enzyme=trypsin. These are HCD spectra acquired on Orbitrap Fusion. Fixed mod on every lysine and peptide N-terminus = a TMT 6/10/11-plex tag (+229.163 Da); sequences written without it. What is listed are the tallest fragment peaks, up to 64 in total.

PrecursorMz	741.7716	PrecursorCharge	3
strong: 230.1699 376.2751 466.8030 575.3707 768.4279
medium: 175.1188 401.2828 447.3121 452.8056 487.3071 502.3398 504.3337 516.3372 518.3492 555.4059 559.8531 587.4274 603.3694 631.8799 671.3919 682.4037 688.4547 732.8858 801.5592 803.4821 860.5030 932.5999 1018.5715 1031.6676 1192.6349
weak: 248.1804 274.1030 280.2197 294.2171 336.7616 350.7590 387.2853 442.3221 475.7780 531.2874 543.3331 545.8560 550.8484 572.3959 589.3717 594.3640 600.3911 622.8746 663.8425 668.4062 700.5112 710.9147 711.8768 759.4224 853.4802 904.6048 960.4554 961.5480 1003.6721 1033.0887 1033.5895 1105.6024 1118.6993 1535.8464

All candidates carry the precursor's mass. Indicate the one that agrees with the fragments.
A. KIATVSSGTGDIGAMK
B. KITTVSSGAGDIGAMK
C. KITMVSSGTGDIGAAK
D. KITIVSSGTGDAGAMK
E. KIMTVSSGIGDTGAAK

C. Count the b and y ions that match: 5 for A, 8 for B, 31 for C, 8 for D and 21 for E.

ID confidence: 99%
Annotated peaks:
230.17 → whole tag
274.10 → internal-TGD
294.22 → b1^2
350.76 → b2^2
376.28 → y1
401.28 → b3^2
447.31 → y2
466.80 → b4^2
516.34 → b5^2
518.35 → y3
550.85 → b6-H2O^2
559.85 → b6^2
575.37 → y4
587.43 → b1
594.36 → b7-H2O^2
603.37 → b7^2
622.87 → b8-H2O^2
631.88 → b8^2
682.40 → b9^2
688.45 → y5
700.51 → b2
710.91 → b10^2
711.88 → y13^2
759.42 → b11-H2O^2
768.43 → b11^2
801.56 → b3
803.48 → y6
853.48 → b13^2
860.50 → y7
904.60 → a4
932.60 → b4
961.55 → y8
1003.67 → a5
1018.57 → y9
1031.67 → b5
1105.60 → y10
1118.70 → b6
1192.63 → y11
1535.85 → b11